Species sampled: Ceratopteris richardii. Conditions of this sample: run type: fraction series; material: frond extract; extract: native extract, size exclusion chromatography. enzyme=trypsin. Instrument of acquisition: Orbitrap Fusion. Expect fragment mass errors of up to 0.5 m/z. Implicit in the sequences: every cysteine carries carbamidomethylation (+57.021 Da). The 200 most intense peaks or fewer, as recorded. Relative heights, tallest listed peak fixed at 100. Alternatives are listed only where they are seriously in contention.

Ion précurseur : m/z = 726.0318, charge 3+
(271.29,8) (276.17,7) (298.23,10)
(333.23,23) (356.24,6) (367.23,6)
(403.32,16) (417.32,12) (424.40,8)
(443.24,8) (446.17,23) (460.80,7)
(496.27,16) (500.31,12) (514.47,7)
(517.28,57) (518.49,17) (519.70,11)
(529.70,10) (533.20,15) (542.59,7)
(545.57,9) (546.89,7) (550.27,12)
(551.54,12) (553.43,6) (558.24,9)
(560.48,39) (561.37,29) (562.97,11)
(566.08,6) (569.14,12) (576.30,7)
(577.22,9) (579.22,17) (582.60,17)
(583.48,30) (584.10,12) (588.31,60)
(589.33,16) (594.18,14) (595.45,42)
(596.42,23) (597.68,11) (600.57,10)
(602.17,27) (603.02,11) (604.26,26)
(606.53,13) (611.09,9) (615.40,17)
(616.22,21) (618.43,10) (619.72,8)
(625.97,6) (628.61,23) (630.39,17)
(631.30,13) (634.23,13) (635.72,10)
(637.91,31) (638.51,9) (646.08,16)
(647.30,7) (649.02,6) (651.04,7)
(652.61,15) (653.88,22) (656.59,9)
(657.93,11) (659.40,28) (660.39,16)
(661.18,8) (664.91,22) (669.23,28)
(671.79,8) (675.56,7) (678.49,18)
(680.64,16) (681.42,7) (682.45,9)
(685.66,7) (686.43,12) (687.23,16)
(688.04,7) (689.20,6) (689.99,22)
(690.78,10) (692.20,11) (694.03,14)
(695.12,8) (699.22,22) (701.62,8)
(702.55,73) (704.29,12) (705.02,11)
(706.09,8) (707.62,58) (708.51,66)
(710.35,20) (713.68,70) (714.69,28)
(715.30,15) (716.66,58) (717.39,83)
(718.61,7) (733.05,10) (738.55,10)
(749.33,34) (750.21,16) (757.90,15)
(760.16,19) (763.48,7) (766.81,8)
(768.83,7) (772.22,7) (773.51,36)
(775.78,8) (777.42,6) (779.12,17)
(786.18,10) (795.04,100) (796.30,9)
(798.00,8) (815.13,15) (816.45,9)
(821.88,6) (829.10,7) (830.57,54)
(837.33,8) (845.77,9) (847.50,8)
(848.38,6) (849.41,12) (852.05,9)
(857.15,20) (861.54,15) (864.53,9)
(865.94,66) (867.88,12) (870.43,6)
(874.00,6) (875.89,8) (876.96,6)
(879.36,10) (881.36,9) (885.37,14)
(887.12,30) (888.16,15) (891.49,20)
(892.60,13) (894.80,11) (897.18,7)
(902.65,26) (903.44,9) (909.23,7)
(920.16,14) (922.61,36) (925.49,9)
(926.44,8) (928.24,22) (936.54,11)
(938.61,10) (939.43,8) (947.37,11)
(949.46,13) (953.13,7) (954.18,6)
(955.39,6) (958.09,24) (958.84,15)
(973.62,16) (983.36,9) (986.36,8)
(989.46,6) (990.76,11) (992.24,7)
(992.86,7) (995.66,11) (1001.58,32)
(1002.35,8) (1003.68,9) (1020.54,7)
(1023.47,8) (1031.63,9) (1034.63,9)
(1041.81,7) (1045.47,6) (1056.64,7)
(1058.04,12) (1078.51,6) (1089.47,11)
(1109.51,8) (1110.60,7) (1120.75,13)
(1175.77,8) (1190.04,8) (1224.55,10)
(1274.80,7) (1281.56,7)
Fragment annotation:
333.23  y3
446.17  y4
517.28  y5
588.31  y6
659.40  y7
773.51  y8
973.62  y10
928.24  y18++
1056.64  b10
637.91  b12++
795.04  b15++
830.57  b16++
865.94  b17++
922.61  b18++
958.09  b19++
1001.58  b20++
576.30  b6-H2O
702.55  b13++ or y20+++
589.33  y6 isotope
Call: ALHGSKDEAFFAENAAALASR [almost certain, 99%]
Elemental formula: C95H146N28O31
Theoretical neutral mass: 2175.0709 Da
Intensity explained: 23%
Organism: Ceratopteris richardii
Measured neutral mass: 2175.074 Da